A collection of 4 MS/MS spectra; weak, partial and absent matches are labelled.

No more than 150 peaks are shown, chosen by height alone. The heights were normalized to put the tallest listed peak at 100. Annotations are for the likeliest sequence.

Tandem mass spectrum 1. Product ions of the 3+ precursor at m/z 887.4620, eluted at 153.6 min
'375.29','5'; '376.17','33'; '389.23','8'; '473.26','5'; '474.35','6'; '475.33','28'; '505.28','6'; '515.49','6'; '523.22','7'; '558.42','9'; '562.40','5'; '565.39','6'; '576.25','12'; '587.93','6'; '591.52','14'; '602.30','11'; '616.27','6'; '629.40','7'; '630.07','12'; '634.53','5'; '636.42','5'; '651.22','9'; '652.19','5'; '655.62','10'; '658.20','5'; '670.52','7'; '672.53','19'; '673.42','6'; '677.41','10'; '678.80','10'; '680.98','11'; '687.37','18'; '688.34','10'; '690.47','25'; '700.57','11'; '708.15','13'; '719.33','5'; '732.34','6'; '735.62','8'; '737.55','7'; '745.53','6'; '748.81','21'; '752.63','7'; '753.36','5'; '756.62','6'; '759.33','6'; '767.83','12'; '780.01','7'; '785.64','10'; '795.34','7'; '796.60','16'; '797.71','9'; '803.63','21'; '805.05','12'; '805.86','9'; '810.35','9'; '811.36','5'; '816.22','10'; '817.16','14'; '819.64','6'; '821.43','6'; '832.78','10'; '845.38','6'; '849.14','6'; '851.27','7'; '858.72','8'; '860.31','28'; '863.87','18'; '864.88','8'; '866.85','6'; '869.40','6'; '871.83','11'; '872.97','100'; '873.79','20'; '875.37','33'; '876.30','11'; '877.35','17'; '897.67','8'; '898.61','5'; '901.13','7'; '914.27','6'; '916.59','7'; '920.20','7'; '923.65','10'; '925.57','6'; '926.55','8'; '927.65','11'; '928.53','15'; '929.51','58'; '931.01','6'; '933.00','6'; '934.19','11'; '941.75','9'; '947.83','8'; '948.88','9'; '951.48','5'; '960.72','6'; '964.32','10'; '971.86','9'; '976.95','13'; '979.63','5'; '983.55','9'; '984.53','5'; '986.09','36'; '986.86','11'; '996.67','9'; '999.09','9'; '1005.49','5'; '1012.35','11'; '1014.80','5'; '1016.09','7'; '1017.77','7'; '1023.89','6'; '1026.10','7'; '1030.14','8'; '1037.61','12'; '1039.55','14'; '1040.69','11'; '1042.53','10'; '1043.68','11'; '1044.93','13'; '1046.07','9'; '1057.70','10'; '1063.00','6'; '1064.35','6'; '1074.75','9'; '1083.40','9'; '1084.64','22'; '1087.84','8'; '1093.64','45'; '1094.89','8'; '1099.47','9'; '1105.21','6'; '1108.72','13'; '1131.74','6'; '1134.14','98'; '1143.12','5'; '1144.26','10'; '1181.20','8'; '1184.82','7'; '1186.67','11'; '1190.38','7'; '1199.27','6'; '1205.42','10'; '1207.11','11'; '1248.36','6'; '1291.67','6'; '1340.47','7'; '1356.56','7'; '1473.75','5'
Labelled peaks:
* 376.17 = y_1
* 475.33 = y_2
* 576.25 = y_3
* 690.47 = y_4
* 803.63 = y_5
* 916.59 = y_6
* 897.67 = y_13^2
* 1356.56 = b_9
* 678.80 = b_9^2
* 872.97 = b_12^2
* 929.51 = b_13^2
* 986.09 = b_14^2
* 1093.64 = b_16^2
* 558.42 = y_3-18
Top candidate: [+229.1629]-M[+15.9949]EMDDFNEVFQILLNTVK[+229.1629] (prob. 65%) / [+229.1629]-MEM[+15.9949]DDFNEVFQILLNTVK[+229.1629] (prob. 35%)
Observed mass: 2659.364 Da

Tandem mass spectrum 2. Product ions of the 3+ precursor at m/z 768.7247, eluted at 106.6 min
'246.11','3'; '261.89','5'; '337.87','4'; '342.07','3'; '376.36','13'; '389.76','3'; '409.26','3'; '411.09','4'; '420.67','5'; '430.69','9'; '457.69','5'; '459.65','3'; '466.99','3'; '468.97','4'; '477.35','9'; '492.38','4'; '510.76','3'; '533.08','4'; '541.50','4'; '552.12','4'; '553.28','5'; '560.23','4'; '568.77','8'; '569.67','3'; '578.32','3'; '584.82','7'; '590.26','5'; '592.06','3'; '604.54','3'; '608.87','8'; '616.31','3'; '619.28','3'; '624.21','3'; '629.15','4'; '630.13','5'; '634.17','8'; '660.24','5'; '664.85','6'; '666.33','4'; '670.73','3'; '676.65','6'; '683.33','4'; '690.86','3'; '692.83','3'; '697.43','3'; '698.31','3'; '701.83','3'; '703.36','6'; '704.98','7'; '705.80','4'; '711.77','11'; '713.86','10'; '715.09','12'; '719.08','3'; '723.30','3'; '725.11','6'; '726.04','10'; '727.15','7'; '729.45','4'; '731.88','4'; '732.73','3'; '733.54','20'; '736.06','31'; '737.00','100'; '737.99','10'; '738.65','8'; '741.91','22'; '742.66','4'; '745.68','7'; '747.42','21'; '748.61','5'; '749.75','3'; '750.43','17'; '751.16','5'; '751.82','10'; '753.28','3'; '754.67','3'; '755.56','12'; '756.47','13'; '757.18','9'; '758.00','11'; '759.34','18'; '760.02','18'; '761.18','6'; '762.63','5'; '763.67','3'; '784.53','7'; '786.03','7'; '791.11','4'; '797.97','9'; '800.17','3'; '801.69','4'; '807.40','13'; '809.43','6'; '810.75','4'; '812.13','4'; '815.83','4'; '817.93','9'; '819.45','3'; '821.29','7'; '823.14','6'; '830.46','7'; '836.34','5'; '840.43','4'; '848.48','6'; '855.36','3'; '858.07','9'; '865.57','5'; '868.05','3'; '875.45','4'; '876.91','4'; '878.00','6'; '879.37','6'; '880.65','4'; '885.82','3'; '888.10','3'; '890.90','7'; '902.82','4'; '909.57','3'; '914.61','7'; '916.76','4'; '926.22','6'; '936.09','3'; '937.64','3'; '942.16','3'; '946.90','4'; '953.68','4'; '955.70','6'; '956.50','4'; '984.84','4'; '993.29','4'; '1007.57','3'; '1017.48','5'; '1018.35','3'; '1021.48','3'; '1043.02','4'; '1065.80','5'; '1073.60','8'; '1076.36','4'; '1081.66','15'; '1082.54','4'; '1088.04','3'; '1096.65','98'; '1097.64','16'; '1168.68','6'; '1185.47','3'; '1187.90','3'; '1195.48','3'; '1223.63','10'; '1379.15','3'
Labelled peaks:
* 477.35 = y_5
* 590.26 = y_6
* 703.36 = y_7
* 840.43 = y_8
* 1081.66 = y_11
* 1168.68 = y_12
* 616.31 = b_4
* 875.45 = b_6
* 568.77 = b_8^2
* 1223.63 = b_9
* 858.07 = b_14^2
* 1082.54 = y_11 iso1
Top candidate: [+229.1629]-DAVTC[+57.0215]VNFSPSGHLLASGSR (prob. 90%)
Mods: a TMT 6/10/11-plex tag on the N-terminus and carbamidomethylation on C5 | Chemical formula: C95[13C]4H159N28[15N]O32S | Observed mass: 2303.152 Da | Residues the ladder does not order: D1-T4, C5-V6, N7-F8, P10-G12, A16-R20

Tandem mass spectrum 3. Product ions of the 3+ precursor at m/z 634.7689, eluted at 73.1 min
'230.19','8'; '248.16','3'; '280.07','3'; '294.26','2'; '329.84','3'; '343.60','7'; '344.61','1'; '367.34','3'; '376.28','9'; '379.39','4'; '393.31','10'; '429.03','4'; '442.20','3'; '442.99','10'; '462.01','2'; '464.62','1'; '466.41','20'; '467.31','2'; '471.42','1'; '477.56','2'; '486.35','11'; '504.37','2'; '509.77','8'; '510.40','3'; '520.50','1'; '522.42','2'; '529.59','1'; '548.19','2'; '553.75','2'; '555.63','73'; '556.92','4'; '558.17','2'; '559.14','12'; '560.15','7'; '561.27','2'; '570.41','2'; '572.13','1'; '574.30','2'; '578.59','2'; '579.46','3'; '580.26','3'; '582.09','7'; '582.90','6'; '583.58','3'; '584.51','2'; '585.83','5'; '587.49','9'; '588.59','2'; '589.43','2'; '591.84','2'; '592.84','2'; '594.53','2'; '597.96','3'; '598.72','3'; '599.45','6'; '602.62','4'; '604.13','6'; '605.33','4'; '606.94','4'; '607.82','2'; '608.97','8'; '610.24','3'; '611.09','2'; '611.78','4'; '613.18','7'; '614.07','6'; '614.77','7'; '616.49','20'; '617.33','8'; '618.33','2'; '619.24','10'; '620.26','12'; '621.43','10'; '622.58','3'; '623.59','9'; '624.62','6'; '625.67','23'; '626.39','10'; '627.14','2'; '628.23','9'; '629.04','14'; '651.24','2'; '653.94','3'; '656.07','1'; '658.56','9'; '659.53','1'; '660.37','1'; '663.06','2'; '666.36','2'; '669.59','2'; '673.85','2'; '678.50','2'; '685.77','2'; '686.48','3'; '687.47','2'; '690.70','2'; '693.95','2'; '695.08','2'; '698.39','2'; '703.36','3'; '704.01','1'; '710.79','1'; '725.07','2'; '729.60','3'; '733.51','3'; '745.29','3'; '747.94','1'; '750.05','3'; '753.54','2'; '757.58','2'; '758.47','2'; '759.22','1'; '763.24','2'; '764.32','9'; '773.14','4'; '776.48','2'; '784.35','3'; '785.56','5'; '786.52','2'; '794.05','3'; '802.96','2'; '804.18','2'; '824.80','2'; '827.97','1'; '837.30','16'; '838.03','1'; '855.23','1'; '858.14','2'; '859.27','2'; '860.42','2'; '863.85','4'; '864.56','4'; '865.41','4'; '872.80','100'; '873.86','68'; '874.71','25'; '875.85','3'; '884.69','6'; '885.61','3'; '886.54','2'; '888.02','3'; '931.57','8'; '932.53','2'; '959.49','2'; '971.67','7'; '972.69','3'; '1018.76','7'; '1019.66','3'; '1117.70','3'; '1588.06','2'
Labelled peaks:
* 376.28 = y_1
* 733.51 = y_2
* 931.57 = y_4
* 466.41 = y_4^2
* 1018.76 = y_5
* 1117.70 = y_6
* 608.97 = y_7^2
* 587.49 = b_1
* 686.48 = b_2
* 785.56 = b_3
* 393.31 = b_3^2
* 884.69 = b_4
* 442.99 = b_4^2
* 971.67 = b_5
* 486.35 = b_5^2
* 764.32 = b_8^2
* 757.58 = a_3
* 509.77 = y_5^2 or b_8^3
* 658.56 = y_8^2 or a_2
* 629.04 = p-18^3
* 588.59 = b_1 iso1
* 786.52 = b_3 iso1
* 885.61 = b_4 iso1
* 932.53 = y_4 iso1
* 972.69 = b_5 iso1
* 1019.66 = y_5 iso1
Top candidate: [+229.1629]-K[+229.1629]VVVSPTK[+229.1629]K[+229.1629] (prob. 99%)
Mods: a TMT 6/10/11-plex tag on the N-terminus, a TMT 6/10/11-plex tag on K1, a TMT 6/10/11-plex tag on K8 and a TMT 6/10/11-plex tag on K9 | Chemical formula: C77[13C]16H164N16[15N]4O20 | Observed mass: 1901.285 Da | Residues the ladder does not order: P6-T7

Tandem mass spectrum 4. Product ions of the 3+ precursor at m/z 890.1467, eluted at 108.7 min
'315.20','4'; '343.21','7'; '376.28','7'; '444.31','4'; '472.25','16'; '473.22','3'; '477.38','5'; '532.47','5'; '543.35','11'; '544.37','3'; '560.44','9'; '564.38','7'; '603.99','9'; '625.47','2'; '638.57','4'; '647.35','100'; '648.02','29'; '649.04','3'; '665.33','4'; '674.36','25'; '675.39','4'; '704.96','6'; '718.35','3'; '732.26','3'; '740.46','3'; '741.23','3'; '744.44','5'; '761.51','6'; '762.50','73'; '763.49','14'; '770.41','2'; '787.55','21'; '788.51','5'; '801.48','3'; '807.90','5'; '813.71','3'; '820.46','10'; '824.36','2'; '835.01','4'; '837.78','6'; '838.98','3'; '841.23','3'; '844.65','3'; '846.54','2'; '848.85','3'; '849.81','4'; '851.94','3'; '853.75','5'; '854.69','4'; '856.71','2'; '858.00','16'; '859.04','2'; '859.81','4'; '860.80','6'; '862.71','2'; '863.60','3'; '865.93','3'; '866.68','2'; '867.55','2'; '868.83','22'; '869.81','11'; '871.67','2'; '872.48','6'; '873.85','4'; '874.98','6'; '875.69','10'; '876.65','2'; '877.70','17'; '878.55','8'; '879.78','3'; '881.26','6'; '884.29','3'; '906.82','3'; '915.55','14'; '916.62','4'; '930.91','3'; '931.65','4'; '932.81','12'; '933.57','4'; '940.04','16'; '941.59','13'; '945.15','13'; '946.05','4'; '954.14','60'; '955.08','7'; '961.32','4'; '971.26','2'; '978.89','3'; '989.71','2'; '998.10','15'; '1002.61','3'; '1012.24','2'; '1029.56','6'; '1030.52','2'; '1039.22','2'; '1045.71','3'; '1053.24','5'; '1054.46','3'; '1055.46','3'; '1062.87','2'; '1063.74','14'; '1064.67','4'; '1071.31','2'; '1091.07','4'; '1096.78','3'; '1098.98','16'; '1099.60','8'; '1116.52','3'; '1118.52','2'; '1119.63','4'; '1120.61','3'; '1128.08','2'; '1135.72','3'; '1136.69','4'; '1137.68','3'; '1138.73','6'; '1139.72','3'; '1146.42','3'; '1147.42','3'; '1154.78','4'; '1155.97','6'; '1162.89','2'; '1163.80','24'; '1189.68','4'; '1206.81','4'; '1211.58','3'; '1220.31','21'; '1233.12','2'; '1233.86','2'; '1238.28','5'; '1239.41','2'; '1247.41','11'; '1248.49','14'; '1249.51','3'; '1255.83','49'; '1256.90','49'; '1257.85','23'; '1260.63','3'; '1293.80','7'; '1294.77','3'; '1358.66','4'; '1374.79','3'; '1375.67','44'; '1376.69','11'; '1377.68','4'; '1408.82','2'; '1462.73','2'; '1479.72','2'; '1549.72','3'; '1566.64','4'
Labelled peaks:
* 376.28 = y_1
* 477.38 = y_2
* 564.38 = y_3
* 665.33 = y_4
* 762.50 = y_5
* 560.44 = y_6^2
* 1206.81 = y_7
* 603.99 = y_7^2
* 1293.80 = y_8
* 1408.82 = y_9
* 704.96 = y_9^2
* 740.46 = y_10^2
* 820.46 = y_11^2
* 877.70 = y_12^2
* 941.59 = y_13^2
* 998.10 = y_14^2
* 1063.74 = y_15^2
* 1098.98 = y_16^2
* 1163.80 = y_17^2
* 343.21 = b_1
* 472.25 = b_2
* 543.35 = b_3
* 674.36 = b_4
* 787.55 = b_5
* 915.55 = b_6
* 1029.56 = b_7
* 1260.63 = b_9
* 1375.67 = b_10
* 1462.73 = b_11
* 1549.72 = b_12
* 954.14 = b_13^2
* 744.44 = y_5-18
* 945.15 = b_13-18^2
* 444.31 = a_2
* 647.35 = y_8^2 or y_4-18
* 473.22 = b_2 iso1
* 544.37 = b_3 iso1
* 675.39 = b_4 iso1
* 763.49 = y_5 iso1
* 788.51 = b_5 iso1
* 916.62 = b_6 iso1
* 1030.52 = b_7 iso1
* 1294.77 = y_8 iso1
* 1376.69 = b_10 iso1
Top candidate: [+229.1629]-LEAMIQNC[+57.0215]ADSSK[+229.1629]PTSTK[+229.1629] (prob. 99%)
Mods: a TMT 6/10/11-plex tag on the N-terminus, carbamidomethylation on C8, a TMT 6/10/11-plex tag on K13 and a TMT 6/10/11-plex tag on K18 | Chemical formula: C104[13C]12H197N26[15N]3O37S2 | Observed mass: 2667.418 Da | Residues the ladder does not order: none

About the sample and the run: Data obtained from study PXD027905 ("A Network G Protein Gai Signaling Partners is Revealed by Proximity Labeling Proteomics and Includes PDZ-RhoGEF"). Origin (species): Homo sapiens. Enzymatic digestion was performed using trypsin. Fragmentation was carried out by CID, with Orbitrap Fusion as the instrument. Expect fragment mass errors of up to 0.5 m/z.